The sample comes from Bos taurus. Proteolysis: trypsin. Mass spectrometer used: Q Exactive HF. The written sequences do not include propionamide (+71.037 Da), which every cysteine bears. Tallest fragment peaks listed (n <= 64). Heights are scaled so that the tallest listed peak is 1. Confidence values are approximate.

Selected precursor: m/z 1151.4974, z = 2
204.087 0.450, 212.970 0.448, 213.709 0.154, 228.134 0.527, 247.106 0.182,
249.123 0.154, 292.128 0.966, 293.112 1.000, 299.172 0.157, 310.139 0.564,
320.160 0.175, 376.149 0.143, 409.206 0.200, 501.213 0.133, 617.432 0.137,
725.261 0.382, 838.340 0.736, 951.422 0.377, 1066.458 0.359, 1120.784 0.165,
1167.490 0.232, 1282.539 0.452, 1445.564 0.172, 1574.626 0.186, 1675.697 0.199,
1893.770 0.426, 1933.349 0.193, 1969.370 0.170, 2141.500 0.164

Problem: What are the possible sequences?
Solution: GNDDHWIIDTDYETFAVQY
Probability: 0.99

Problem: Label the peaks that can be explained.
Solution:
228.134,int(VQ)
249.123,int(TF)
292.128,y2-H2O
293.112,y2-NH3
299.172,int(AVQ)
310.139,y2
320.160,int(TFA)
409.206,y3
725.261,b6
838.340,b7
951.422,b8
1066.458,b9
1167.490,b10
1282.539,b11
1445.564,b12
1574.626,b13
1675.697,b14
1893.770,b16